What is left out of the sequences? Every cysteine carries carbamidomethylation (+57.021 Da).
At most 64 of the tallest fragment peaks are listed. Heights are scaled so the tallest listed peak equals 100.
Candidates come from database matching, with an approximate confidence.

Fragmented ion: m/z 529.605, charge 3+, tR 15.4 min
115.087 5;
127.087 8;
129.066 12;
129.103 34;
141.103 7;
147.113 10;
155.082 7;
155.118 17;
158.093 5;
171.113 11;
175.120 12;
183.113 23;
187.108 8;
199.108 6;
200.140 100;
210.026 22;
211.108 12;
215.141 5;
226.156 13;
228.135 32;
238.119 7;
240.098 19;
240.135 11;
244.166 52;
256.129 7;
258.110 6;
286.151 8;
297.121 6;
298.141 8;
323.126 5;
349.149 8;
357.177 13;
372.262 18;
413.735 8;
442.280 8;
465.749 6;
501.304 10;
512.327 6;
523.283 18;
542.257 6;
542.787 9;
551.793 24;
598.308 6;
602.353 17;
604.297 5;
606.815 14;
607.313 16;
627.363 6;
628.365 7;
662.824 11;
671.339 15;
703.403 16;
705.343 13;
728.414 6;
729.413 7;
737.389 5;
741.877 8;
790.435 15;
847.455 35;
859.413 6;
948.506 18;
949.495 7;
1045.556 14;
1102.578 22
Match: NLEQGPTGSTTEKPK
Probability correct: 0.99
Modifications: none
Formula: C66H111N19O26
Calculated monoisotopic mass: 1585.7948 Da
Matched intensity: 69%
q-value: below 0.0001
Source protein: FK506-binding protein 4 (FPR4, Q4INZ9)
Fragment matches: 127.087 = int GP-28, 129.103 = y1-18, 147.113 = y1, 155.082 = int GP, 171.113 = int PT-28, 199.108 = int PT, 200.140 = a2, 211.108 = b2-17, 226.156 = y2-18, 228.135 = b2, 238.119 = int GPT-18, 240.098 = int EQ-18, 244.166 = y2, 256.129 = int GPT, 258.110 = int EQ, 357.177 = b3, 372.262 = y3, 465.749 = y9-18^2+, 501.304 = y4, 523.283 = y10^2+, 542.257 = b5, 542.787 = y11-18^2+, 551.793 = y11^2+, 602.353 = y5, 606.815 = y12-18^2+, 607.313 = y12-17^2+, 671.339 = y13-18^2+, 703.403 = y6, 790.435 = y7, 847.455 = y8, 948.506 = y9, 1045.556 = y10, 1102.578 = y11

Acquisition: The sample derives from Fusarium graminearum. Sample details: extract: stress granule-enriched fraction. The protease here was trypsin. The data come from Q Exactive.